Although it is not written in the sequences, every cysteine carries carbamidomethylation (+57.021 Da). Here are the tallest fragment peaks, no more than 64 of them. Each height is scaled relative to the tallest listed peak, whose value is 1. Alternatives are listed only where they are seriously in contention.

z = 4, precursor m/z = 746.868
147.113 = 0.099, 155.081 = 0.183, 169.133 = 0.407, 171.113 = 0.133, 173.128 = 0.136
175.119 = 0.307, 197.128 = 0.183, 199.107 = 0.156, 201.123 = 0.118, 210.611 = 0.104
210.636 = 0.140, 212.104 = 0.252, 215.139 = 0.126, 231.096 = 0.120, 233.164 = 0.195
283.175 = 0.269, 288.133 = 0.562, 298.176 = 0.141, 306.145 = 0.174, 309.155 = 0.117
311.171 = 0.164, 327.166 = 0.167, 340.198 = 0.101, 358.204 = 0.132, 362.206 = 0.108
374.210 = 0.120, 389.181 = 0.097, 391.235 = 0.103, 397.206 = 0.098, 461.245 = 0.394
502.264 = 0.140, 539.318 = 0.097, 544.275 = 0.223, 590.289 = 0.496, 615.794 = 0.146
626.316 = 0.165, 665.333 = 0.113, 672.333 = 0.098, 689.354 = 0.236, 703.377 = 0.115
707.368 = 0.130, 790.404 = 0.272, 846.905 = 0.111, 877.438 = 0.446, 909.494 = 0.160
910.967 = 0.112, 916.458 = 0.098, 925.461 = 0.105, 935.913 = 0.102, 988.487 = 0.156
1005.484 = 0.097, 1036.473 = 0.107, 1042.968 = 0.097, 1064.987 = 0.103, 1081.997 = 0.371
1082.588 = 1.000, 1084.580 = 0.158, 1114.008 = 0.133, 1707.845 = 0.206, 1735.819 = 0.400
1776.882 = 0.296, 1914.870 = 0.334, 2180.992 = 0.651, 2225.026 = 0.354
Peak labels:
590.289 → y6-H2O
877.438 → y9-CH4SO
790.404 → y8-CH4SO
689.354 → y7-H2O
173.128 → a2
707.368 → y7
201.123 → b2
1036.473 → y20^2
340.198 → b3-NH3
147.113 → y1
Peptide matches:
#1 VTRSLVQEMDSGGDMIPVKSM[Oxidation]VDAGAFK (outside chance)
#2 VTRSLVQEMDSGGDM[Oxidation]IPVKSMVDAGAFK (outside chance)
#3 VTRSLVQEM[Oxidation]DSGGDMIPVKSMVDAGAFK (outside chance)

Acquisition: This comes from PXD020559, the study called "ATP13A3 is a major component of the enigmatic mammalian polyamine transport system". Organism(s): Cricetulus griseus. Experimental condition: strain: CHO cells; material: cells; extract: membrane fraction. Enzymatic digestion was performed using trypsin. MS/MS acquired on Q Exactive HF. Where isotope peaks gave a fragment's charge, it was converted to its singly charged m/z.